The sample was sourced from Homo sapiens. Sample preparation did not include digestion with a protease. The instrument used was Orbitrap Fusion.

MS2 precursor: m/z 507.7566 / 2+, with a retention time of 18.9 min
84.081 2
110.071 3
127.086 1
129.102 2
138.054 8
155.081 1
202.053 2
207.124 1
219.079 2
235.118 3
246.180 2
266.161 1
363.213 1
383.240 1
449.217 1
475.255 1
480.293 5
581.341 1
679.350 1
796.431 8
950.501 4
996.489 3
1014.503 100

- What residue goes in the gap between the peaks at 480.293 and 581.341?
  The match is threonine (T): gap 101.048, residue mass 101.048.

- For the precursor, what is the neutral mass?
  Result 1013.499 Da; calc: (m/z − 1.00728) × 2.

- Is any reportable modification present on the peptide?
  Reportable modification: yes; oxidation on M2.

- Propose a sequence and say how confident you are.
  AM(+15.99)NTTPHKV
Assignment confidence: 0.99

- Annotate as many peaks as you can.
  84.081 [immonium K-NH3]; 110.071 [immonium H]; 155.081 [b2-CH4SO+]; 219.079 [b2+]; 246.180 [y2+]; 383.240 [y3+]; 449.217 [b8++]; 480.293 [y4+]; 581.341 [y5+]; 796.431 [y7+]; 1014.503 [prec+]

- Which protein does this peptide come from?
  Heterogeneous nuclear ribonucleoprotein A1-like 2 (HNRNPA1L2, Q32P51), residues 71 to 79.

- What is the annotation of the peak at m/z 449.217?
  m/z 449.217 = b8++; the first 8 residues (AMNTTPHK), charge 2+.

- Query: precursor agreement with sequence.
  Taking 507.7555 as the calculated m/z, the error equals +2.2 ppm.